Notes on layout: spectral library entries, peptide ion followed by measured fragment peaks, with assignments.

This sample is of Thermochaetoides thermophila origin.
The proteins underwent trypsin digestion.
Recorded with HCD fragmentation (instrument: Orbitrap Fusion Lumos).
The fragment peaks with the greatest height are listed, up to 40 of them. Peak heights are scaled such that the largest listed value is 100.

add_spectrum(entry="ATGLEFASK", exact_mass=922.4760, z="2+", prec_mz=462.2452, peaks=[(187.071, 2), (187.143, 6), (212.102, 14, "b3-H2O+"), (215.138, 3), (216.134, 4, "y2-H2O+"), (234.144, 20, "y2+"), (236.139, 3), (254.149, 9, "internal TGL-H2O"), (272.160, 4, "internal TGL"), (275.171, 8), (282.144, 3, "y5-H2O++"), (294.661, 2), (300.155, 8, "internal GLE"), (305.181, 17, "y3+"), (315.202, 5), (359.028, 32), (383.192, 5), (409.705, 6), (411.186, 2), (421.701, 6), (422.239, 10), (426.727, 7, "y8++"), (429.088, 14), (447.223, 4, "internal GLEF"), (452.249, 26, "y4+"), (453.241, 4, "precursor-H2O++"), (490.266, 3), (518.259, 4), (523.287, 13), (563.282, 7, "y5-H2O+"), (581.292, 37, "y5+"), (624.334, 22), (694.376, 19, "y6+"), (708.409, 2), (733.386, 4, "y7-H2O+"), (751.397, 100, "y7+"), (755.358, 3), (834.433, 2, "y8-H2O+"), (852.444, 11, "y8+"), (862.428, 6)])
Confidence in the match: 99%

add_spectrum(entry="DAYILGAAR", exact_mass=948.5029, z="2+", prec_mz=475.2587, peaks=[(187.071, 12, "b2+"), (207.113, 12, "internal AY-CO"), (218.150, 10), (228.170, 8), (229.130, 4, "y2-NH3+"), (232.140, 5), (235.108, 13, "internal AY"), (249.160, 19, "internal YI-CO"), (274.645, 11), (277.155, 6, "internal YI"), (303.145, 5), (305.113, 9), (320.172, 5), (323.171, 11), (334.176, 6), (345.224, 5), (346.245, 15), (350.135, 37, "b3+"), (357.188, 4, "y4-NH3+"), (358.708, 5), (374.215, 55, "y4+"), (445.313, 16), (457.277, 9), (458.261, 5), (463.218, 6, "b4+"), (470.272, 4, "y5-NH3+"), (487.299, 100, "y5+"), (515.298, 4), (530.271, 5), (533.308, 10), (548.283, 87), (592.382, 10), (600.383, 55, "y6+"), (616.376, 4), (645.335, 49), (679.413, 48), (716.407, 6), (744.403, 8), (763.445, 27, "y7+"), (813.424, 4)])
Confidence in the match: 99%

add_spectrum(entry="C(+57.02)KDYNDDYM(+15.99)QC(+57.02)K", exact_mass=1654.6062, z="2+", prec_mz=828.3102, peaks=[(227.085, 9), (244.111, 13), (271.122, 53, "b2-H2O+"), (272.106, 58, "b2-NH3+"), (276.101, 9, "internal M(+15.99)Q"), (289.133, 65, "b2+"), (290.116, 10, "y2-NH3+"), (307.143, 66, "y2+"), (387.133, 15, "b3-NH3+"), (404.160, 65, "b3+"), (417.191, 27, "y3-H2O+"), (418.175, 30, "y3-NH3+"), (435.200, 11, "y3+"), (518.239, 34, "y4-CH4SO+"), (539.229, 14, "a4+"), (567.223, 16, "b4+"), (582.238, 23, "y4+"), (681.302, 27, "y5-CH4SO+"), (745.300, 30, "y5+"), (748.294, 14, "y11++"), (753.783, 9), (787.300, 10), (787.801, 25), (796.312, 100, "precursor-CH4SO++"), (810.789, 11), (819.797, 29, "precursor-NH3++"), (860.326, 22, "y6+"), (894.306, 9), (911.327, 37, "b7+"), (975.352, 25, "y7+"), (1008.364, 9), (1025.397, 45, "y8-CH4SO+"), (1046.391, 9, "a8+"), (1074.381, 11, "b8+"), (1089.395, 38, "y8+"), (1188.463, 36, "y9-CH4SO+"), (1252.462, 32, "y9+"), (1285.471, 16, "b10-CH4SO+"), (1303.488, 76, "y10-CH4SO+"), (1367.487, 86, "y10+")])
Confidence in the match: 99%

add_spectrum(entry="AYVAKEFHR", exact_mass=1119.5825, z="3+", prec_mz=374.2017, peaks=[(200.139, 19, "internal AK"), (207.113, 100, "a2+"), (211.108, 5), (228.134, 20), (235.108, 17, "b2+"), (235.144, 31, "internal YV-CO"), (240.134, 5, "internal KE-H2O"), (244.165, 4), (252.145, 3), (257.161, 3), (258.144, 7, "internal KE"), (263.139, 8, "internal YV"), (272.172, 3), (275.171, 5), (285.135, 3, "internal FH"), (286.141, 4), (295.151, 5, "y2-NH3+"), (312.178, 16, "y2+"), (329.182, 4, "internal AKE"), (339.202, 3), (350.182, 14, "y5-NH3++"), (356.071, 5), (358.696, 34, "y5++"), (394.214, 43, "y6++"), (414.176, 3, "internal EFH"), (428.250, 5, "internal VAKE"), (443.748, 20, "y7++"), (459.246, 46, "y3+"), (499.299, 3), (525.279, 5, "y8++"), (542.271, 4, "internal KEFH"), (570.277, 9, "y4-H2O+"), (571.266, 5, "y4-NH3+"), (588.288, 97, "y4+"), (613.308, 4), (699.354, 3, "y5-NH3+"), (716.383, 41, "y5+"), (770.395, 5, "y6-NH3+"), (787.419, 54, "y6+"), (886.488, 4, "y7+")])
Confidence in the match: 99%